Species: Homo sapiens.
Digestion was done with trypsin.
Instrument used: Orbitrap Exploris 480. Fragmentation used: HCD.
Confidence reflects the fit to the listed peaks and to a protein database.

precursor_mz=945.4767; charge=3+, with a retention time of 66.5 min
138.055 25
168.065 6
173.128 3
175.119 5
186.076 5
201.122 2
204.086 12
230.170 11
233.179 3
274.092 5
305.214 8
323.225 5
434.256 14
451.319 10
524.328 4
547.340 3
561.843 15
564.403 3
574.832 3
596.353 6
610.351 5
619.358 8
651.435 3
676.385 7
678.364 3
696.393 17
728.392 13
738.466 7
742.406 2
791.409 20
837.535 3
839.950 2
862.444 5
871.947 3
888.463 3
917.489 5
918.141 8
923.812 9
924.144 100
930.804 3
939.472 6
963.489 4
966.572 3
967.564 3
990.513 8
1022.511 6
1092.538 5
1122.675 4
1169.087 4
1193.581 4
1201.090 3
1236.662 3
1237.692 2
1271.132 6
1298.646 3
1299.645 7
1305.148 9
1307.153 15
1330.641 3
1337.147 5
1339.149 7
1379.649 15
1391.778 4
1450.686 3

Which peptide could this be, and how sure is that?
(+304.21)-ELEDATETADAM(+15.99)N(+0.98)REVSSLK(+304.21)
P(correct): 0.99

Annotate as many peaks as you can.
451.32 y1, 564.40 y2, 651.44 y3, 738.47 y4, 837.54 y5, 966.57 y6, 1122.68 y7, 561.84 y7++, 619.36 y8++, 728.39 y10++, 871.95 y13++, 1022.51 y16++, 1201.09 y19++, 434.26 b1, 547.34 b2, 676.39 b3, 791.41 b4, 862.44 b5, 963.49 b6, 1092.54 b7, 1193.58 b8, 1379.65 b10, 1450.69 b11, 610.35 y8-H2O++, 1391.78 y10-CH4SO, 696.39 y10-CH4SO++, 839.95 y13-CH4SO++, 990.51 y16-CH4SO++, 1169.09 y19-CH4SO++, 924.14 p-CH4SO+++, 939.47 p-H2O+++, 305.21 intact tag